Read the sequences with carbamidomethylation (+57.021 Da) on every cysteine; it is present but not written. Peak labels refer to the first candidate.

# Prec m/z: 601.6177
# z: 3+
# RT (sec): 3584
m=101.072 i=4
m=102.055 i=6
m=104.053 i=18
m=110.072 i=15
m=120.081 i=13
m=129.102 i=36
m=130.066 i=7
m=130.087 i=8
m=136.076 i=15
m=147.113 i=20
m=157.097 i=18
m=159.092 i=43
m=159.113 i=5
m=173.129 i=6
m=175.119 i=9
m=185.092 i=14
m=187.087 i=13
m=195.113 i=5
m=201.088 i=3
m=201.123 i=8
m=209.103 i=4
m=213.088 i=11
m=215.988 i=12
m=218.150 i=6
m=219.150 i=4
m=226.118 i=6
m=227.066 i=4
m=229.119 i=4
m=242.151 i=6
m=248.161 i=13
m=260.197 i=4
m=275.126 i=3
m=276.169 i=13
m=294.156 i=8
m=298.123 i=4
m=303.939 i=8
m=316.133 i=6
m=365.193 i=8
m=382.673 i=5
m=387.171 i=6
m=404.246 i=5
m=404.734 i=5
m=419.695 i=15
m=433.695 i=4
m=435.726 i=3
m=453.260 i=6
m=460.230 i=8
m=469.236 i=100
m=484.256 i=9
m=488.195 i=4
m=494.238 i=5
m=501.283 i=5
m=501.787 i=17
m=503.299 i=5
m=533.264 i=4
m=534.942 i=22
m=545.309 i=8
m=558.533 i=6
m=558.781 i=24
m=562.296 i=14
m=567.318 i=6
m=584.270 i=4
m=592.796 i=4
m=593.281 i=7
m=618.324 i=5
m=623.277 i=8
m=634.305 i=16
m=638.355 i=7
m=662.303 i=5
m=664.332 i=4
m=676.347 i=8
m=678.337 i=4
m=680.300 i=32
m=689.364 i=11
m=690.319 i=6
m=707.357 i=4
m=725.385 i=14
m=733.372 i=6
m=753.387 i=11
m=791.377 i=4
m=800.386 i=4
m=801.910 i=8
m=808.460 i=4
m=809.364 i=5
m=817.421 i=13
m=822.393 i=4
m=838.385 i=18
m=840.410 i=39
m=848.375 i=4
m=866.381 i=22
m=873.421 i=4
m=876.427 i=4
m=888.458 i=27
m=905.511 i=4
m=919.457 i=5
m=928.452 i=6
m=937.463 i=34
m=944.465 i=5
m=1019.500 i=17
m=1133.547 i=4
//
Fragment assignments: 147.113 y1, 248.161 y2, 404.246 y4, 567.318 y5, 638.355 y6, 725.385 y7, 840.410 y8, 937.463 y9, 469.236 y9^2, 873.421 y16^2, 157.097 b2, 294.156 b3, 365.193 b4, 494.238 b5, 623.277 b6, 680.300 b7, 866.381 b8, 433.695 b8^2, 130.087 y1-NH3, 822.393 y8-H2O, 919.457 y9-H2O, 460.230 y9-H2O^2, 848.375 b8-H2O, 129.102 a2, 838.385 a8, 173.129 int(VT-CO), 185.092 int(PN[Deamidated]-CO), 201.088 int(AE), 201.123 int(VT), 209.103 int(HA), 213.088 int(PN[Deamidated]), 102.055 imm. E, 110.072 imm. H, 136.076 imm. Y, 159.092 imm. W
Best candidate: GVHAEEGWPN[Deamidated]SAYGVTK
Probability correct: 0.99
Runners-up: -
Chemical formula: C80H115N21O27
Theoretical neutral mass: 1801.8271 Da
Intensity explained: 52%
Cleavages seen: 15 of 16
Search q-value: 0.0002
Species: Mus musculus
Observed mass: 1801.831 Da

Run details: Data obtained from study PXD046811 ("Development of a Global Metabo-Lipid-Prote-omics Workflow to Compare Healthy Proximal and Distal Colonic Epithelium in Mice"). The sample was taken from Mus musculus. Sample details: genotype: wild type; health: healthy. Protease used: trypsin. Acquisition: HCD on Q Exactive HF-X.